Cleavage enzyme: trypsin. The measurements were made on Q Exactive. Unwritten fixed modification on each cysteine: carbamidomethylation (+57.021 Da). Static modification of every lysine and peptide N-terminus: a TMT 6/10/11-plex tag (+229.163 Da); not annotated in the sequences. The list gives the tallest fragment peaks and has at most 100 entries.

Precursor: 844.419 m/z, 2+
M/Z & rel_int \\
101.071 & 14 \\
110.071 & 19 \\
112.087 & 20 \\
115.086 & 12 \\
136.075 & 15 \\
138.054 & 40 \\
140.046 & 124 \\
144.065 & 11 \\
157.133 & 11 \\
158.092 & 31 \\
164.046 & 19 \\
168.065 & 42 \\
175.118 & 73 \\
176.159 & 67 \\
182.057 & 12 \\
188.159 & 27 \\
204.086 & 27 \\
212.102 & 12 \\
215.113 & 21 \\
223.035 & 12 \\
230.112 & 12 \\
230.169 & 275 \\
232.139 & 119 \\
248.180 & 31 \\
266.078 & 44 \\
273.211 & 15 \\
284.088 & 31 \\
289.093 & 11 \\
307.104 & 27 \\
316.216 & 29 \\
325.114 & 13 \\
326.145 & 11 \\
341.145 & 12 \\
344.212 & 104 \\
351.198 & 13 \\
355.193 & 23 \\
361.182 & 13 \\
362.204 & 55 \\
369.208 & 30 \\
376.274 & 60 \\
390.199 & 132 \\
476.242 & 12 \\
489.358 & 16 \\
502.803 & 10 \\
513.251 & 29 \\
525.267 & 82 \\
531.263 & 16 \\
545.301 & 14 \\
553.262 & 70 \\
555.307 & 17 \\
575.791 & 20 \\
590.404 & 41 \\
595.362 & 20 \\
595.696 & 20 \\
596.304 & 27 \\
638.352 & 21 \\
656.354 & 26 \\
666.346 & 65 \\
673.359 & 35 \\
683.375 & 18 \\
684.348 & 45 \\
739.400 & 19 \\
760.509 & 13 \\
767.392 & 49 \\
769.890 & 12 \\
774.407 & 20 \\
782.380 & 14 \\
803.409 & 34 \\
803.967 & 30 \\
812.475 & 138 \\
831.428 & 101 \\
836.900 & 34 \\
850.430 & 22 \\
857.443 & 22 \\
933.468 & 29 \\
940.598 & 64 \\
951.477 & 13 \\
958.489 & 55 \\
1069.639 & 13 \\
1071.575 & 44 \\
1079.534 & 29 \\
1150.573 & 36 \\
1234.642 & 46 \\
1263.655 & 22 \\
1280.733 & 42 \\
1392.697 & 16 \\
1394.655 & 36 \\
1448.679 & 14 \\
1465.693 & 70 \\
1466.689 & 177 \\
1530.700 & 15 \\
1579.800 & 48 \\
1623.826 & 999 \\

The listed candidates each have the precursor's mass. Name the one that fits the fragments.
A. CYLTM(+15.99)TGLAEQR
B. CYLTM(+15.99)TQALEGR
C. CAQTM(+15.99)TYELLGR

Answer B: CYLTM(+15.99)TQALEGR. b and y ion matches: 7 for A, 10 for B and 3 for C.

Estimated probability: 99%
Interpreted peaks:
immonium Q	101.07
immonium R-NH3	112.09
immonium Y	136.08
y1-NH3	158.09
y1	175.12
y2-NH3	215.11
intact tag	230.17
y2	232.14
y3	361.18
a1	362.20
b1	390.20
a2	525.27
y5	545.30
b2	553.26
a3	638.35
b3	666.35
y6	673.36
a4	739.40
b4	767.39
y7	774.41
b5-CH4SO	850.43
y8-CH4SO	857.44
b6-CH4SO	951.48
y9-CH4SO	958.49
y10-CH4SO	1071.58
b7-CH4SO	1079.53
b8-CH4SO	1150.57
y11-CH4SO	1234.64
b9-CH4SO	1263.66
b10-CH4SO	1392.70